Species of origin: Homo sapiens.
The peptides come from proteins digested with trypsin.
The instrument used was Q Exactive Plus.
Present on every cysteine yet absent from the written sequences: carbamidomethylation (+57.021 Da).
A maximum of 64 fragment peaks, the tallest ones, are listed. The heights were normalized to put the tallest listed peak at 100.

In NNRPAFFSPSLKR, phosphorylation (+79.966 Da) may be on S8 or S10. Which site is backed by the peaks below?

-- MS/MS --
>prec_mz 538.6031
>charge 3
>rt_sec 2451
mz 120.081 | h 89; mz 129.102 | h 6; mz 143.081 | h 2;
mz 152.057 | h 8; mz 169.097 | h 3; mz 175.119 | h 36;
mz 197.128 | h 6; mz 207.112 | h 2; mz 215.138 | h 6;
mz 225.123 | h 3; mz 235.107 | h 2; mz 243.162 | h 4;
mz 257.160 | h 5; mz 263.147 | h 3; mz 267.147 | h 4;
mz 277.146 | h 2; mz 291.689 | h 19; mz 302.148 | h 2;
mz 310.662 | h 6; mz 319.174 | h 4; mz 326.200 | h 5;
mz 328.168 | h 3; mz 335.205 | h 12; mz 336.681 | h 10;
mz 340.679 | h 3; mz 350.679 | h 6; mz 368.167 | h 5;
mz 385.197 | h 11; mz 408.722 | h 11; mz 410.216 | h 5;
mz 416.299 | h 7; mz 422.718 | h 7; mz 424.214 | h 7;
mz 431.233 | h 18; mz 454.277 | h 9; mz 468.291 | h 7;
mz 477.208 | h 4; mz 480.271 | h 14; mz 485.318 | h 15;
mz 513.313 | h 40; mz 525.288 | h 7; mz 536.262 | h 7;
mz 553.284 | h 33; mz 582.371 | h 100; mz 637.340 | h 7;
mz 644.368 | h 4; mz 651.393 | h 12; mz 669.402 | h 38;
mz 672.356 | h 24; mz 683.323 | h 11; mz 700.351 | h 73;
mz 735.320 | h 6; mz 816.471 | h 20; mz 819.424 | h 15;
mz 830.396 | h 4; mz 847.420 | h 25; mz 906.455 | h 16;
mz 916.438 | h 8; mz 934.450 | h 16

S10 is the site: NNRPAFFSPS[Phospho]LKR. Evidence: y5++ at 340.679 and b8 at 934.450. Fits S10. Does not fit S8.

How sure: 99%
Fragment assignments:
y1	175.119
y3	416.299
y5++	340.679
b3	385.197
b5	553.284
b5++	277.146
b6	700.351
b6++	350.679
b7	847.420
b7++	424.214
b8	934.450
y4-H3PO4	485.318
y4-H3PO4++	243.162
y5-H3PO4	582.371
y5-H3PO4++	291.689
y6-H3PO4	669.402
y6-H3PO4++	335.205
y7-H3PO4	816.471
y11-H3PO4++	644.368
b3-NH3	368.167
b5-NH3	536.262
b6-NH3	683.323
b7-NH3	830.396
b8-H2O	916.438
a5	525.288
a6	672.356
a7	819.424
a8	906.455
PA internal	169.097
FS-CO internal	207.112
FS internal	235.107
imm F	120.081